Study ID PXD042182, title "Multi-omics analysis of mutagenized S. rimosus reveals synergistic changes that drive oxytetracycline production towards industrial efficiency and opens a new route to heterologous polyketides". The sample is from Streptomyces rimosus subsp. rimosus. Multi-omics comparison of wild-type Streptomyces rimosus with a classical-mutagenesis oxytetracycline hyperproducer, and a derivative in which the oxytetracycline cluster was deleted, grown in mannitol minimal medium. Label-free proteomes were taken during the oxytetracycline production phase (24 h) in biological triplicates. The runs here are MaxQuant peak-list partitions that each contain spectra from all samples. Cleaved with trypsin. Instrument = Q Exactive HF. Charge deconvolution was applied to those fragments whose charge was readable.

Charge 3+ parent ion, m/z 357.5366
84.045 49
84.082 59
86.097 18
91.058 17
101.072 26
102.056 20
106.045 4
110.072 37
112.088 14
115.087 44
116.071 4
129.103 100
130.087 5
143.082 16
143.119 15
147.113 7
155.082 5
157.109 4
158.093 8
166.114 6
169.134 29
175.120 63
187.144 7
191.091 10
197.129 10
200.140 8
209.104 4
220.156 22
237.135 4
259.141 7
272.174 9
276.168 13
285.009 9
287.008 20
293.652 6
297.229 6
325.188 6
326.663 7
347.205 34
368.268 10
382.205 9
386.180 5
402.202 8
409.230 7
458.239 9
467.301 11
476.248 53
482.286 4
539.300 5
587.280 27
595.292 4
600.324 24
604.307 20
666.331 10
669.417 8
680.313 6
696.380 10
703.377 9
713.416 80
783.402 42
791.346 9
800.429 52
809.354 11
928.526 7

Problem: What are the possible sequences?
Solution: AAKPVQEATR
Confidence: secure, 99%
Other possibilities: none in contention

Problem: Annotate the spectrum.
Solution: y1 175.120, y2 276.168, y3 347.205, y4 476.248, y5 604.307, y6 703.377, y7 800.429, y8 928.526, b2 143.082, b5 467.301, y1-H2O 157.109, y1-NH3 158.093, y2-NH3 259.141, y4-H2O 458.239, y5-NH3 587.280, y5-H2O²⁺ 293.652, y7-NH3 783.402, a2 115.087, int. PVQ 325.188, E-H2O immonium 84.045, K-NH3 immonium 84.082, Q immonium 101.072, E immonium 102.056, R-NH3 immonium 112.088

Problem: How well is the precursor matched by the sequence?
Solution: Calculation gives m/z 357.5366, hence an error of 0.0 ppm.